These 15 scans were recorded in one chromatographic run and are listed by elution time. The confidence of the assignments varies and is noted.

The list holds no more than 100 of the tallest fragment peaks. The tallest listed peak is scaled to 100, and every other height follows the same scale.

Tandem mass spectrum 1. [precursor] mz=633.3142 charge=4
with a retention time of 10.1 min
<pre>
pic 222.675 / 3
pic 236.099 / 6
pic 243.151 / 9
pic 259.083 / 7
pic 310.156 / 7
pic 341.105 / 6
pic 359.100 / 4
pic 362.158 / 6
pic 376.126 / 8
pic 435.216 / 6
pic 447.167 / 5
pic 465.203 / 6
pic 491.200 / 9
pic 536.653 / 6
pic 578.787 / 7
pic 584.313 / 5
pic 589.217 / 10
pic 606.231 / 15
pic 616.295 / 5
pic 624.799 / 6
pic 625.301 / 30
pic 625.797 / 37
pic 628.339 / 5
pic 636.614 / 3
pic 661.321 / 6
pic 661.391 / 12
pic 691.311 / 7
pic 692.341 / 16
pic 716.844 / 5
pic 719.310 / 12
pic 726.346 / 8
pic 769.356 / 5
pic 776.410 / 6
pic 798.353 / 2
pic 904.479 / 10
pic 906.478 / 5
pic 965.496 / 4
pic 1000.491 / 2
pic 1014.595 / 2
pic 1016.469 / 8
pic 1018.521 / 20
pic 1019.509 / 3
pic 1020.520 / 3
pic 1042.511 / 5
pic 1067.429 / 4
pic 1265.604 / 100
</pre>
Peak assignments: no ion series assigned
Candidate peptides: none found

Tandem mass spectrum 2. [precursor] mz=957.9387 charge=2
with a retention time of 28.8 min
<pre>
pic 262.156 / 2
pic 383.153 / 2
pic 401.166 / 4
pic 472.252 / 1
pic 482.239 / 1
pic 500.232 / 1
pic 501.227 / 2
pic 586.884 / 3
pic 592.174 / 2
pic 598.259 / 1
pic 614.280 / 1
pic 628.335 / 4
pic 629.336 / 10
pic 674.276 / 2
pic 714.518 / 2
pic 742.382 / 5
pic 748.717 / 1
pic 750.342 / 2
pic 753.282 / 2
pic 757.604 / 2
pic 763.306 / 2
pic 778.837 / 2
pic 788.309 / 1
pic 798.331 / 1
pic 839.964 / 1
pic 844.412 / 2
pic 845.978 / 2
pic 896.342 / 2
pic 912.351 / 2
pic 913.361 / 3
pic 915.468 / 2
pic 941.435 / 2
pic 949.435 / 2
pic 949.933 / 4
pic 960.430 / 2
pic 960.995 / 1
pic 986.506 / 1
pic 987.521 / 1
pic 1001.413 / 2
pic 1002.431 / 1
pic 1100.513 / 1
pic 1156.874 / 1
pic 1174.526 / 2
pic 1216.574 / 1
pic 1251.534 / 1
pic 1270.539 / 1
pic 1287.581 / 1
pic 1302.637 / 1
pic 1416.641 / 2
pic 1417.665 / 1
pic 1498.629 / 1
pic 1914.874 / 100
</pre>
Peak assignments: no ion series assigned
Candidate peptides: unidentified

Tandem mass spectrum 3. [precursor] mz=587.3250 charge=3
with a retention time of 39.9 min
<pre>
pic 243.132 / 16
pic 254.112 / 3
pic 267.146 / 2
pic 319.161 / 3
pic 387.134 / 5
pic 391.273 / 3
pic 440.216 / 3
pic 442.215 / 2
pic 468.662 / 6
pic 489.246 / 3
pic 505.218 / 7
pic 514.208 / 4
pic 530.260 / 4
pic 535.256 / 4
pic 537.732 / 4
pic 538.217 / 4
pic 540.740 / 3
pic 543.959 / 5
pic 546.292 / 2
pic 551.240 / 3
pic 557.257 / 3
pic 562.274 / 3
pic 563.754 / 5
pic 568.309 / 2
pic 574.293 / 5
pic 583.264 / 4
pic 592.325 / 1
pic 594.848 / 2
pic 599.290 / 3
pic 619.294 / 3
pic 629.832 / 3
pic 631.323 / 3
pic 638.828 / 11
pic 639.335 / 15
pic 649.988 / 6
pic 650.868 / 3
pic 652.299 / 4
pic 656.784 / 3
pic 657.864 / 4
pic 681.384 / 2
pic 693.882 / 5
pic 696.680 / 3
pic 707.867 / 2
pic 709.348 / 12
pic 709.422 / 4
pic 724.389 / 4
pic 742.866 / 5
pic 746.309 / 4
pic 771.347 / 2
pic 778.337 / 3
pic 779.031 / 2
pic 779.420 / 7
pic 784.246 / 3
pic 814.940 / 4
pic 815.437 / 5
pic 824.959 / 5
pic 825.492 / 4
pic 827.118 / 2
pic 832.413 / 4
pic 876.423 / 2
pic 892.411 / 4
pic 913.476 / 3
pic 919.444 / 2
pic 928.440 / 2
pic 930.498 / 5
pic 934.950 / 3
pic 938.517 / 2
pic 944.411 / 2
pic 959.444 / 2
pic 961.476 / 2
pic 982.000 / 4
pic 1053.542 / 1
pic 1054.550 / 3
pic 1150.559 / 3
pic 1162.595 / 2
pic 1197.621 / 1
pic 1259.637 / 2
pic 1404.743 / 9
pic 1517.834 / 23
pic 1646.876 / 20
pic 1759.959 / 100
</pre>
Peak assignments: no ion series assigned
Candidate peptides: no reliable match

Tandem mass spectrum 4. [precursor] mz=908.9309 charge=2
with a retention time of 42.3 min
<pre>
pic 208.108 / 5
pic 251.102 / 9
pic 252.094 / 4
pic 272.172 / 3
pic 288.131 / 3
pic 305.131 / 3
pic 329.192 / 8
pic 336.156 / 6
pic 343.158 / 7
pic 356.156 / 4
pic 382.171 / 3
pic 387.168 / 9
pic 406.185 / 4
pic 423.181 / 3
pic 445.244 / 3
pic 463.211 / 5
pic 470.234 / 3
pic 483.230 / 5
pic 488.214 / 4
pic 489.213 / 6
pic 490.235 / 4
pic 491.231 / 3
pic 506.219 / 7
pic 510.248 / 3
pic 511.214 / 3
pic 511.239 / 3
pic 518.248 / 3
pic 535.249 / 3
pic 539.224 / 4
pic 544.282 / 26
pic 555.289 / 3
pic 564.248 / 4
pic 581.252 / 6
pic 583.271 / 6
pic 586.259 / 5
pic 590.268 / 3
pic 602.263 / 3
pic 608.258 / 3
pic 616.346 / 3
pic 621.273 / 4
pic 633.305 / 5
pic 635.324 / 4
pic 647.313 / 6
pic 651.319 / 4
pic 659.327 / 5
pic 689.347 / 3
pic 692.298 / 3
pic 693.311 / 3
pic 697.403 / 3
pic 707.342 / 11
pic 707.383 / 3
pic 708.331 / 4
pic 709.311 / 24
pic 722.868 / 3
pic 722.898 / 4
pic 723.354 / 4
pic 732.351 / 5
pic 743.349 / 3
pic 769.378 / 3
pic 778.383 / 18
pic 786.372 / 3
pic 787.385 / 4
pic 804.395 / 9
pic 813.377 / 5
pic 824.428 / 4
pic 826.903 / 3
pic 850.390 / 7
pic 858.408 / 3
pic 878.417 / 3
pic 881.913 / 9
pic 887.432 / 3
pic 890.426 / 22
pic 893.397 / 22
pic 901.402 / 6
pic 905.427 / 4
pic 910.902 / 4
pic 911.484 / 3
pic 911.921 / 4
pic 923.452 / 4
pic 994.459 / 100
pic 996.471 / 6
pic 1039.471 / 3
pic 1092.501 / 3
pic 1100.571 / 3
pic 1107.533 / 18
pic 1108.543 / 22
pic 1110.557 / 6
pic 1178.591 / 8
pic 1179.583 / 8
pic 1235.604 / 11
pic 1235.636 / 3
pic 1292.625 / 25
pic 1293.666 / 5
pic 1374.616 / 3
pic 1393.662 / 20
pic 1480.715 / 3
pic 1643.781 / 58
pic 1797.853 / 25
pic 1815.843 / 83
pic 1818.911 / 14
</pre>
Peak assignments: no ion series assigned
Candidate peptides: not identified

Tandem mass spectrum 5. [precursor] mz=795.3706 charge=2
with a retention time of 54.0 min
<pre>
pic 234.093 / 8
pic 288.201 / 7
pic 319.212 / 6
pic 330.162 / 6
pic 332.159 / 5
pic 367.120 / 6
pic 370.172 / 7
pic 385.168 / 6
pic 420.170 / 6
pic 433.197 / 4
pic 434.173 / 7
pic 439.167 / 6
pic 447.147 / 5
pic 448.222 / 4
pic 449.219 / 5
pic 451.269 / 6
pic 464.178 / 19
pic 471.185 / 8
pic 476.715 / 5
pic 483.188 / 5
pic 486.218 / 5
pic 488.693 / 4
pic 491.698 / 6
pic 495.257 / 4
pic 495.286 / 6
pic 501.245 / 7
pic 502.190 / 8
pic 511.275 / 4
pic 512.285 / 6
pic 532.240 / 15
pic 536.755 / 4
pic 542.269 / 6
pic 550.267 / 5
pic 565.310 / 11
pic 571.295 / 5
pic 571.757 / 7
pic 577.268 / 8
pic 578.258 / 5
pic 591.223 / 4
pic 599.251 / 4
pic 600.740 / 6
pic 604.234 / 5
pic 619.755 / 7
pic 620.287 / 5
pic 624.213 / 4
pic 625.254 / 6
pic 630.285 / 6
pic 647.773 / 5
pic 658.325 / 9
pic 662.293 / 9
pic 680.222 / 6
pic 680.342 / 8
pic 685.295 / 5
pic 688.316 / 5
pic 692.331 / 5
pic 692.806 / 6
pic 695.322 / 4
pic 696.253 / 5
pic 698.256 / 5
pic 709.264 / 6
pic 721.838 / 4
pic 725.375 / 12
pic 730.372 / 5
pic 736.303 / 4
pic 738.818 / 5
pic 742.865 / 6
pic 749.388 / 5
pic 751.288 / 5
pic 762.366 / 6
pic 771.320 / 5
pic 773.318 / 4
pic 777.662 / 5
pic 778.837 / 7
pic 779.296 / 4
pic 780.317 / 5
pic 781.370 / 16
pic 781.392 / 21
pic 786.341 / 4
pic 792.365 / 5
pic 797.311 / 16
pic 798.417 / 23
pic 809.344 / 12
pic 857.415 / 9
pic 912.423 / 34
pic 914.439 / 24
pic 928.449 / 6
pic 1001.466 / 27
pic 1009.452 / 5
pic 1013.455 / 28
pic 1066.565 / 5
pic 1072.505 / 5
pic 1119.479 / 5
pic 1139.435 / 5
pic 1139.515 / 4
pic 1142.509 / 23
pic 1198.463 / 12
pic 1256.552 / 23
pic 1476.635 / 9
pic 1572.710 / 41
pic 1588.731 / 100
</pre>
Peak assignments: no ion series assigned
Candidate peptides: not identified

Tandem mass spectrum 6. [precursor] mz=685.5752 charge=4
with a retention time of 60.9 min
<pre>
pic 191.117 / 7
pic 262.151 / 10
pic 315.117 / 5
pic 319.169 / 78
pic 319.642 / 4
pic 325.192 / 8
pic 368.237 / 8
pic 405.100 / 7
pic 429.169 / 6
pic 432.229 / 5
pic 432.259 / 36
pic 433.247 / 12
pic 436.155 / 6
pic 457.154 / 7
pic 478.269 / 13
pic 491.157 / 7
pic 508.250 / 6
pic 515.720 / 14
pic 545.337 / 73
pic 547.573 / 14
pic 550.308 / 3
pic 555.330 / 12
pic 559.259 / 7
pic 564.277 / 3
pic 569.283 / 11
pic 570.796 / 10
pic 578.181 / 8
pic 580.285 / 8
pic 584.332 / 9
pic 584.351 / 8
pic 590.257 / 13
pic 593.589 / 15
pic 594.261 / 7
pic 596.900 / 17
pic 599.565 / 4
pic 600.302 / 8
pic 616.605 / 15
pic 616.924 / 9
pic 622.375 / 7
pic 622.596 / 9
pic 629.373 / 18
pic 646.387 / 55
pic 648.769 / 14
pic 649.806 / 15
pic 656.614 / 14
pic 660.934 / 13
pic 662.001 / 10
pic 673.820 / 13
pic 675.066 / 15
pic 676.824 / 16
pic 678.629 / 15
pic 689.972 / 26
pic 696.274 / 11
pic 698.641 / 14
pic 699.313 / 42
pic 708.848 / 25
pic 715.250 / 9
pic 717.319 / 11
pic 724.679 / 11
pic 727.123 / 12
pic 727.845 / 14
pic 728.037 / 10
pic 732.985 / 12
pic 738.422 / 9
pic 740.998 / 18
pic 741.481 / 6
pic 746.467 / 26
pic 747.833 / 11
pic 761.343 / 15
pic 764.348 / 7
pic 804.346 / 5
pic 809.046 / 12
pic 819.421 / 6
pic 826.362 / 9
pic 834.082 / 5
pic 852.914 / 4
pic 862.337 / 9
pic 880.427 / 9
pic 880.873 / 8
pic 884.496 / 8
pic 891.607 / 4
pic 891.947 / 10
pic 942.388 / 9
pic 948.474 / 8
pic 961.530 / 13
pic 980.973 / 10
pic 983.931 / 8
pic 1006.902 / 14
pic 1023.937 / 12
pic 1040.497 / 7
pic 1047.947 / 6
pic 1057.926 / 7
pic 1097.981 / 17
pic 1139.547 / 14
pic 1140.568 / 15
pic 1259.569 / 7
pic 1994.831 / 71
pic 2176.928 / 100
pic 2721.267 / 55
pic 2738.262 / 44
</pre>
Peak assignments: no ion series assigned
Candidate peptides: no confident match

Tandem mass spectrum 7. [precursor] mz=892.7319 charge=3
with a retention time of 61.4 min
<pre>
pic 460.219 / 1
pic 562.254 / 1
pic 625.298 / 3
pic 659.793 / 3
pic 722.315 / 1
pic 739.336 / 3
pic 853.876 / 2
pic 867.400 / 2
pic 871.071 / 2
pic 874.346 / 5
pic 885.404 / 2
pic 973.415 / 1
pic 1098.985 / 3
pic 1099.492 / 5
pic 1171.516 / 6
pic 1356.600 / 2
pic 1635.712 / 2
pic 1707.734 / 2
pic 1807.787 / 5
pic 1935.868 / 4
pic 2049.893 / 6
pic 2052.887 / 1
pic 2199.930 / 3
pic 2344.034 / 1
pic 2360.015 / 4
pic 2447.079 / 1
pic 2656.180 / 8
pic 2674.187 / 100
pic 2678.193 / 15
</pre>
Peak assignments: no ion series assigned
Candidate peptides: not identified
Seems to contain ions of: LGGSYFNQTASTEFPTVGGHDAM[Oxidation]DR/3 at m/z 892.07, with 625.298: b6; 739.336: b7; 867.400: b8; 874.346: y8; 973.415: y9; 1171.516: y11; 1356.600: b13; 1635.712: y15; 1807.787: y17; 2049.893: y19; 2360.015: y21

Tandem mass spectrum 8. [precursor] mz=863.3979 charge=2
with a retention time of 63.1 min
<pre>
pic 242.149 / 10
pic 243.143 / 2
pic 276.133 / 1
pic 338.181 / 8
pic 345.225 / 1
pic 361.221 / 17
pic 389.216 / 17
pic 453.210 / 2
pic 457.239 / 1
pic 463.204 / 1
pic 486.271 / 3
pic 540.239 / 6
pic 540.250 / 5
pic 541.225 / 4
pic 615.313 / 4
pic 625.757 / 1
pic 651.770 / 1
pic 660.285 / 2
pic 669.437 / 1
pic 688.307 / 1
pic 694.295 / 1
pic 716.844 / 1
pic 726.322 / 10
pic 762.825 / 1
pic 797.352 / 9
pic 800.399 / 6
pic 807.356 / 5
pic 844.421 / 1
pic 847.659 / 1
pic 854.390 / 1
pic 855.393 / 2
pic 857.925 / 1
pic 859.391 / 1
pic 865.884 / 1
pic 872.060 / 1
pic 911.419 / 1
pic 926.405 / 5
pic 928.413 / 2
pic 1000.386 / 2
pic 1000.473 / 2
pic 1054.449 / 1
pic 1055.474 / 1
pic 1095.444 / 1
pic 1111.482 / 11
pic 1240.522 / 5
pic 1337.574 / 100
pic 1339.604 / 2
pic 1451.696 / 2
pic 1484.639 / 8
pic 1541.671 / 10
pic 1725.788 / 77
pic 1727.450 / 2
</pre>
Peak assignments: no ion series assigned
Candidate peptides: unassigned

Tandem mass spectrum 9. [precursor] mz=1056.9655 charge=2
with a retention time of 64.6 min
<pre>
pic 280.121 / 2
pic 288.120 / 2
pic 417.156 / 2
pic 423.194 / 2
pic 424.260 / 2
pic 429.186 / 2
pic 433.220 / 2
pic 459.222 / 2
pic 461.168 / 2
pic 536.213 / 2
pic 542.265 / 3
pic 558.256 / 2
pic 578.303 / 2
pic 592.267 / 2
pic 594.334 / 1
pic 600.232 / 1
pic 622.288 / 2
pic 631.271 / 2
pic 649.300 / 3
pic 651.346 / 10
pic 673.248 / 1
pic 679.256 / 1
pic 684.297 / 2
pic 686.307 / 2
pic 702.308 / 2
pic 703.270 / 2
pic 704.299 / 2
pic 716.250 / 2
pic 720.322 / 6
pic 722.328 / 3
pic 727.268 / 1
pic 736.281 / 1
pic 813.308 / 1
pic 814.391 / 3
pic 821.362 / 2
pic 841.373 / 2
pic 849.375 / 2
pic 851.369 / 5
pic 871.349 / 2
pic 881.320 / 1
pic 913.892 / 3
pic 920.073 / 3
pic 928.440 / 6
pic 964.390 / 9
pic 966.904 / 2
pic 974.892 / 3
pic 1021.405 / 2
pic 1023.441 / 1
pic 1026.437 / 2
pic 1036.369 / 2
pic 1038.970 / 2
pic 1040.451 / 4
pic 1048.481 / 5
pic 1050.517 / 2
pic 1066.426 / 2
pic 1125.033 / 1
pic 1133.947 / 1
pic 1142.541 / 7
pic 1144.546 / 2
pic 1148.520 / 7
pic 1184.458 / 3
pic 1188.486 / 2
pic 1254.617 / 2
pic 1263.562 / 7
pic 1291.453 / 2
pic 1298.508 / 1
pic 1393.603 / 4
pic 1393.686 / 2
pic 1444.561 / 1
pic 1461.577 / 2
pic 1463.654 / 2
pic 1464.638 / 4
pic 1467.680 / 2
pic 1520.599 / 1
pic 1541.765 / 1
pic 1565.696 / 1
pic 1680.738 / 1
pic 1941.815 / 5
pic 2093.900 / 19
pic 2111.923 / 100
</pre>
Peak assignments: no ion series assigned
Candidate peptides: none found
Seems to contain ions of: GLDFDTAEDGYNYGGNIYK/2 at m/z 1056.46, with 651.346: y6; 720.322: b7; 964.390: b9; 1021.405: b10; 1263.562: y11; 1461.577: b13; 1941.815: y17

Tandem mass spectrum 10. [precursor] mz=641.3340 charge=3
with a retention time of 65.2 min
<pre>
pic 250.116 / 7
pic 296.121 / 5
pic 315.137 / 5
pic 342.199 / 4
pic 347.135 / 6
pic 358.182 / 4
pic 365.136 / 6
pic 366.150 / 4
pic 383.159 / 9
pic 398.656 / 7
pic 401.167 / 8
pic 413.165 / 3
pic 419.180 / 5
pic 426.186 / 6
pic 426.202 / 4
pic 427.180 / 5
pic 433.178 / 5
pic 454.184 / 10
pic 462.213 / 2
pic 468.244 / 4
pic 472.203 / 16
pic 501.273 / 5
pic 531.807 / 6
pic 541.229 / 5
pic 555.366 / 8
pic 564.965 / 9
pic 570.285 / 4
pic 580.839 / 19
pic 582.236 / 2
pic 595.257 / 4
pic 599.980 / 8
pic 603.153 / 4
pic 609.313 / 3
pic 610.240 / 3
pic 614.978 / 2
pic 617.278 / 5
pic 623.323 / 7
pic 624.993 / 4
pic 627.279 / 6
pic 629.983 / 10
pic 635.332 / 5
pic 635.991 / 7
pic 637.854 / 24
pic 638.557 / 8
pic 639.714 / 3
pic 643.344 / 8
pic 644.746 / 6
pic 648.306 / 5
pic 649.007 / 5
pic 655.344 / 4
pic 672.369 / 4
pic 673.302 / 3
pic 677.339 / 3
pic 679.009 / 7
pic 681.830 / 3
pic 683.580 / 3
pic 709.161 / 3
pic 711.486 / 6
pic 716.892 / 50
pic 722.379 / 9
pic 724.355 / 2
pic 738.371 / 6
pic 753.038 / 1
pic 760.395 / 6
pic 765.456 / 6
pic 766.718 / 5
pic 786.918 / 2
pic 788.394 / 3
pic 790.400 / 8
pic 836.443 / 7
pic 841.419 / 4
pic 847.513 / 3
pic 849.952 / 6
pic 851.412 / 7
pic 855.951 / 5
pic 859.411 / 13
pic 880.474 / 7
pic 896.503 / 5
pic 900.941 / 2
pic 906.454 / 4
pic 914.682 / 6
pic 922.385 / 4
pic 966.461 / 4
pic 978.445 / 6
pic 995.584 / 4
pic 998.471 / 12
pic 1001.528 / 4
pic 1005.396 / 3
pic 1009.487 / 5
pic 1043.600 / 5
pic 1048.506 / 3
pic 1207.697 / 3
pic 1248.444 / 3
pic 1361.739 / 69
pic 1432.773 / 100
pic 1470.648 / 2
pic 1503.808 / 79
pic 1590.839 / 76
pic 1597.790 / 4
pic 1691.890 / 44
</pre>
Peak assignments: no ion series assigned
Candidate peptides: unidentified

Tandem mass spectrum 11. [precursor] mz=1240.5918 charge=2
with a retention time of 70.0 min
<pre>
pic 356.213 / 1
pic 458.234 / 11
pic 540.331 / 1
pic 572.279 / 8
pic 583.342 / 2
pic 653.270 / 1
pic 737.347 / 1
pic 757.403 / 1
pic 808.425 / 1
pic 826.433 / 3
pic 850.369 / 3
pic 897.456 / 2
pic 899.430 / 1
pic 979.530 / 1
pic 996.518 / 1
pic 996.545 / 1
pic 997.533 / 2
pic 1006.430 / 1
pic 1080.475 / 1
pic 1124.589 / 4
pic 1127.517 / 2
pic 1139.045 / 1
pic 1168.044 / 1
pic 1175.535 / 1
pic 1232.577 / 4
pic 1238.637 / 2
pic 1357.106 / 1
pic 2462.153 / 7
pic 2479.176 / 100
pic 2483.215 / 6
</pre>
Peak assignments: no ion series assigned
Candidate peptides: unassigned
Seems to contain ions of: LLEINDGAAVQNYDLDYNPDAR/2 at m/z 1240.09, with 458.234: y4; 572.279: y5; 583.342: b5; 826.433: b8; 850.369: y7; 1124.589: b11; 1238.637: b12

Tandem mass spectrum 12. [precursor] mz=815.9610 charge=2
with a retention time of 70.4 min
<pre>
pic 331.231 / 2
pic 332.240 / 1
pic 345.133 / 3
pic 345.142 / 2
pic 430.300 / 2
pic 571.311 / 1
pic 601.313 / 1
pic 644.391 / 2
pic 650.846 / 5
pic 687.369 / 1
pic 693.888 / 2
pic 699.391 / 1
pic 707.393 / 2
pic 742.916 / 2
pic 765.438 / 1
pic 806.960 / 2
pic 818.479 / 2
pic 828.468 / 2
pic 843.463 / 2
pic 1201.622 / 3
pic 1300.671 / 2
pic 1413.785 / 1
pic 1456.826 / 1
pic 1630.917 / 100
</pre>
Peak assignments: 331.231: y3; 430.300: y4; 765.438: y13^2; 345.142: b3; 571.311: b5; 828.468: b7; 1201.622: b10; 601.313: b10^2; 1300.671: b11; 650.846: b11^2; 1413.785: b12; 707.393: b12^2; 742.916: b13^2; 806.960: p-18^2; 1630.917: p
Candidate peptides:
- TNELLTRFPEVLAK | 99%

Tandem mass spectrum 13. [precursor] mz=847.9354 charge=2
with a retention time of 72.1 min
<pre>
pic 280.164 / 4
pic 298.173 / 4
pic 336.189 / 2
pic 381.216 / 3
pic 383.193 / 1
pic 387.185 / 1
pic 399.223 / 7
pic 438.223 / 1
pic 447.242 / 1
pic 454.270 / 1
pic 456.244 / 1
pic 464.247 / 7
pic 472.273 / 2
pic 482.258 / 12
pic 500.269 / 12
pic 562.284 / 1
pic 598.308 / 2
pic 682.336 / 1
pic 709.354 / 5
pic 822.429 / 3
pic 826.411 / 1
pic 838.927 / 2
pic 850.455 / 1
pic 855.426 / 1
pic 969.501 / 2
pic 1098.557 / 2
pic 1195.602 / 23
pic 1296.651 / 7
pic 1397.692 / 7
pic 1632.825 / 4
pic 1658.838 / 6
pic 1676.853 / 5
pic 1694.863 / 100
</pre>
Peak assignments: no ion series assigned
Candidate peptides: no peptide assigned

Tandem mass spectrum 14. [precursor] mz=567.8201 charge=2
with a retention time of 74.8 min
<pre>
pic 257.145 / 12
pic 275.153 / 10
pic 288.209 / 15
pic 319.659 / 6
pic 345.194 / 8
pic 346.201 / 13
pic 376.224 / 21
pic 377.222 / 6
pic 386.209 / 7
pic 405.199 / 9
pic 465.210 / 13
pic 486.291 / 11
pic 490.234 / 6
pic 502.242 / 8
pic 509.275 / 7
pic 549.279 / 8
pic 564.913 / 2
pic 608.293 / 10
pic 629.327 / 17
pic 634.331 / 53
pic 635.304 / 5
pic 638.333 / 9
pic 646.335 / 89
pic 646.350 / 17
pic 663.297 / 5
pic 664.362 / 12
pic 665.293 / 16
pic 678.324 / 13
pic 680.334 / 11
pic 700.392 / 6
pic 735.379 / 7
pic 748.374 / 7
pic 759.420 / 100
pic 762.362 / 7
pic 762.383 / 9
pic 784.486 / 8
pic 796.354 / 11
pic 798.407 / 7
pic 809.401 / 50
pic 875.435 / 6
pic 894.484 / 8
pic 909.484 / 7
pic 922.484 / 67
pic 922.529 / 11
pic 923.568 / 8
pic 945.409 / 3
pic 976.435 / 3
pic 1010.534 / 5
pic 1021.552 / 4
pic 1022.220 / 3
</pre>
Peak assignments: no ion series assigned
Candidate peptides: not identified

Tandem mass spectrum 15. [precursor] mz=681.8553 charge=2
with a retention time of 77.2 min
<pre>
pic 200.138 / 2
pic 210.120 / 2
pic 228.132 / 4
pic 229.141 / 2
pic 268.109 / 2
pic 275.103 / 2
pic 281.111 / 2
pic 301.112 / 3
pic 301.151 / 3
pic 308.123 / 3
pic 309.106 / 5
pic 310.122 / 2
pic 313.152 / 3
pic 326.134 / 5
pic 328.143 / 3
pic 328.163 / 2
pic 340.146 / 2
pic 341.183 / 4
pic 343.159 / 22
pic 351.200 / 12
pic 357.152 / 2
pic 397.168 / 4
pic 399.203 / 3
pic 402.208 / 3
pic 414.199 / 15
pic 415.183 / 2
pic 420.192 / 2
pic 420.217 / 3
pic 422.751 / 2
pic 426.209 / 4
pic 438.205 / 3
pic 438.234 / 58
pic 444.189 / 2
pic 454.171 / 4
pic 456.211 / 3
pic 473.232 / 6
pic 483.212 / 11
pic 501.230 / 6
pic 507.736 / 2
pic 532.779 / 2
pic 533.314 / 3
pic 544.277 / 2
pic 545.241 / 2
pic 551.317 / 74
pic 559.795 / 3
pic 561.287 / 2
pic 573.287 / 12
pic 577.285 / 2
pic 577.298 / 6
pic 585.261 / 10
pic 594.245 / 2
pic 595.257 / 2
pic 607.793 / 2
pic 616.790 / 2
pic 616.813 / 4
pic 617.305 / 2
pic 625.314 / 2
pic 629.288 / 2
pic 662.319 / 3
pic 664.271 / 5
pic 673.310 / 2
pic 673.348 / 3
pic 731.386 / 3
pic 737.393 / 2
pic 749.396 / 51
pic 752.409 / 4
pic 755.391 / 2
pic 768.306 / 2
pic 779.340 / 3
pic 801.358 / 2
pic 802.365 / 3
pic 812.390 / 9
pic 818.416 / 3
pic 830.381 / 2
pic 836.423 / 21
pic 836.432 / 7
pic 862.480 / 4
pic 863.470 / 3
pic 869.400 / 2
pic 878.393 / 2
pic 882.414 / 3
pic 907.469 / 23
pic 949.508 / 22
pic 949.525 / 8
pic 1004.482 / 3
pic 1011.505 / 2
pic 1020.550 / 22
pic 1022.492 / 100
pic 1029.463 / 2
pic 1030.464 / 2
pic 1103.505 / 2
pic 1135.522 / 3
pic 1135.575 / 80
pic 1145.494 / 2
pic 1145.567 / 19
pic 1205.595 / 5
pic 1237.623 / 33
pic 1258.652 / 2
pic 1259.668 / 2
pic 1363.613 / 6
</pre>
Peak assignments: no ion series assigned
Candidate peptides: not identified

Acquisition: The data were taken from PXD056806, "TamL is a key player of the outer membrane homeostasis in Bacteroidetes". The sample is from Flavobacterium johnsoniae. Sample details: medium: CYE medium. Digested with trypsin. The data come from timsTOF Pro.